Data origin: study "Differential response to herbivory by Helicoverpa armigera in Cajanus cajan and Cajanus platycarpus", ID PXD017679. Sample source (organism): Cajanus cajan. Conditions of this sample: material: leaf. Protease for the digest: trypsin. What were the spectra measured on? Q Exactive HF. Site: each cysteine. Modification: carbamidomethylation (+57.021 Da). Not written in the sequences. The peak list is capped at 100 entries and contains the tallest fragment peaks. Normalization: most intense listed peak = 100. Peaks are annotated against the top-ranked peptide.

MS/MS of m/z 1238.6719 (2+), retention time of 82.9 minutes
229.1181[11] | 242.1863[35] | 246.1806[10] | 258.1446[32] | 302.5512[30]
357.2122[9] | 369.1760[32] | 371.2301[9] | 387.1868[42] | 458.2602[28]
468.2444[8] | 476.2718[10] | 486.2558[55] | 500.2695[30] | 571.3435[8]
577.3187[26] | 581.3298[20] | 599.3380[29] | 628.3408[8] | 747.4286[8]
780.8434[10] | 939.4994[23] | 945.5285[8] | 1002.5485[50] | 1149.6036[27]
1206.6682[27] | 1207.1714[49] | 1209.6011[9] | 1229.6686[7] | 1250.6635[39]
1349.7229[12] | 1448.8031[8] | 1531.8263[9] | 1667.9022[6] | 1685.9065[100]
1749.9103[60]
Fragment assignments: 229.1181 -> b2; 242.1863 -> internal LK; 246.1806 -> y2; 258.1446 -> internal TGV; 357.2122 -> y3-H2O; 369.1760 -> b4-H2O; 371.2301 -> internal TGVL; 387.1868 -> b4; 458.2602 -> y4-H2O; 468.2444 -> b5-H2O; 476.2718 -> y4; 486.2558 -> b5; 571.3435 -> a6; 577.3187 -> y5; 581.3298 -> b6-H2O; 599.3380 -> b6; 747.4286 -> y7; 939.4994 -> y18(2+); 945.5285 -> y9; 1002.5485 -> y10; 1149.6036 -> y11; 1206.6682 -> p-CH4SO(2+); 1207.1714 -> p-CH4SO(2+) isotope; 1229.6686 -> p-H2O(2+); 1250.6635 -> y12; 1349.7229 -> y13; 1448.8031 -> y14; 1531.8263 -> b15; 1685.9065 -> y17-CH4SO; 1749.9103 -> y17
Suggested sequence: VETGVLKPGM(+15.99)VVTFGPTGLTTEVK (near certain)
Modified residues: oxidation on M10 | Monoisotopic mass: 2475.3295 Da | Bonds covered: 15 of 23 | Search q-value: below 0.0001 | Order not shown by the fragments: V1-E2, T3-G4, P8-M10, P16-T17, G18-L19, T21-E22, V23-K24